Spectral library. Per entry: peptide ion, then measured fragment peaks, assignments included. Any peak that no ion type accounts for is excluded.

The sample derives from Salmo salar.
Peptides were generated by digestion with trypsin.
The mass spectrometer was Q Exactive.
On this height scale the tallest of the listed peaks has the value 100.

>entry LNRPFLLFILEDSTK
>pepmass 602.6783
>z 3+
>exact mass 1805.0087
m/e Height assignment
335.191 39.5 y3
450.218 41.1 y4
579.263 43.0 y5
628.356 44.6 b5
692.345 100.0 y6
713.443 51.6 a6
741.438 98.5 b6
805.429 52.3 y7
826.529 45.9 a7
854.525 76.6 b7
1001.587 20.8 b8
//
Posterior probability: 99%